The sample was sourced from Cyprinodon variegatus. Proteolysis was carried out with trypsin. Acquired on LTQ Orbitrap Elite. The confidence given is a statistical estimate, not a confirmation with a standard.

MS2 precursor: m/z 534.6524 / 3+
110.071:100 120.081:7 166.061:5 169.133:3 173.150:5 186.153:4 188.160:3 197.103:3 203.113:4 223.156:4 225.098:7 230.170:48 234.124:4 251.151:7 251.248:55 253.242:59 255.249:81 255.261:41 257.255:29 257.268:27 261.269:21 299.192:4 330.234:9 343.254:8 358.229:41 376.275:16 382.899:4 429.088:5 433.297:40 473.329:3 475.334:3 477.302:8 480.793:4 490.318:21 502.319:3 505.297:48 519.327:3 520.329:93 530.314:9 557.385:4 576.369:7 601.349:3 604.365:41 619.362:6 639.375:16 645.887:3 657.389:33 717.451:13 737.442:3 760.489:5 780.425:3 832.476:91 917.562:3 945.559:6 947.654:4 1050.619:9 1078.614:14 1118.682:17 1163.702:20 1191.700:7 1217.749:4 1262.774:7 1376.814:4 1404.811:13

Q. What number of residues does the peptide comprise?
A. The peptide is 10 residues long.

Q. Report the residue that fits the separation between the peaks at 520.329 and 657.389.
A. The difference is 137.060, which corresponds to histidine (H), residue mass 137.059.

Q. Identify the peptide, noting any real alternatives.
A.
1) [+229.1629]-QFVLDLHSGK[+229.1629], firm

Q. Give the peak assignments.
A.
imm. H	110.071
imm. F	120.081
internal HS-28	197.103
internal LH-28	223.156
internal HS	225.098
whole tag	230.170
internal LH	251.151
a1	330.234
b1	358.229
y1	376.275
y2	433.297
a2	477.302
y3-18	502.319
b2	505.297
y3	520.329
a3	576.369
b3	604.365
y4-18	639.375
y4	657.389
b4	717.451
b5	832.476
a6	917.562
b6	945.559

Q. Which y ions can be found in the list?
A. y1, y2, y3 and y4.

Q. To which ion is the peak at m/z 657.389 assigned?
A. That peak, m/z 657.389, is y4: the last 4 residues (HSGK), charge 1+.

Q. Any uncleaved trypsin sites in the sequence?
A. It has none.

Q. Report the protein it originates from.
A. Endoplasmic reticulum protein 44 (A0A3Q2GFW5), residues 347 to 356.